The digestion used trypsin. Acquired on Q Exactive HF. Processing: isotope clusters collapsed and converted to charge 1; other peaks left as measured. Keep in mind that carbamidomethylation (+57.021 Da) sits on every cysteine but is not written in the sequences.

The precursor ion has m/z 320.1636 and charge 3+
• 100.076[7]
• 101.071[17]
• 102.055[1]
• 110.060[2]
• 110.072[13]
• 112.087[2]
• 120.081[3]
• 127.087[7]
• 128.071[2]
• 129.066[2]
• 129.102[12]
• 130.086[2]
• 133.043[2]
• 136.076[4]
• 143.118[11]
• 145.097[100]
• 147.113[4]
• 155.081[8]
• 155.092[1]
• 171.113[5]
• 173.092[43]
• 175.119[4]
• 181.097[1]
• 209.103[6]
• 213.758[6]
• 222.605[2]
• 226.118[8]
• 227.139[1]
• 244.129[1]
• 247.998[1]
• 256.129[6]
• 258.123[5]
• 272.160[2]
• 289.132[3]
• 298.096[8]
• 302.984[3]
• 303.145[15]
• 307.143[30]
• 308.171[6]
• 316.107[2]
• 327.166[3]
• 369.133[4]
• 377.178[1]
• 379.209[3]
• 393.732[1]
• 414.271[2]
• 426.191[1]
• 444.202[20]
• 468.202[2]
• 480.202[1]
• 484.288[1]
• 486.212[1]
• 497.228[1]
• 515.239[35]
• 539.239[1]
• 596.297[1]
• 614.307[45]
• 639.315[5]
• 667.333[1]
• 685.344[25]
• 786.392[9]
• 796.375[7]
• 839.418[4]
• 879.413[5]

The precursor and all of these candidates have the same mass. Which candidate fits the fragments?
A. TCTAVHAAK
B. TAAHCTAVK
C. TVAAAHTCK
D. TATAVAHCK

D - TATAVAHCK. Matched b and y ion counts: 2 for A, 4 for B, 3 for C and 10 for D.

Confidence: 99%
Annotated peaks: imm(H) at 110.072 | y1-H2O at 129.102 | y1-NH3 at 130.086 | imm(C(cam)) at 133.043 | int(AV-CO) at 143.118 | a2 at 145.097 | y1 at 147.113 | b2-H2O at 155.081 | int(AV) at 171.113 | b2 at 173.092 | int(AH) at 209.103 | y3 2+ at 222.605 | int(ATA-H2O) at 226.118 | int(ATA) at 244.129 | b3-H2O at 256.129 | y4 2+ at 258.123 | int(TAV) at 272.160 | y2-H2O at 289.132 | int(HC) at 298.096 | y2 at 307.143 | int(VAH) at 308.171 | b4-H2O at 327.166 | int(AHC) at 369.133 | int(AVAH) at 379.209 | y3-H2O at 426.191 | y3 at 444.202 | int(VAHC) at 468.202 | y4-H2O at 497.228 | y4 at 515.239 | y5 at 614.307 | y6 at 685.344 | y7 at 786.392 | y8-H2O at 839.418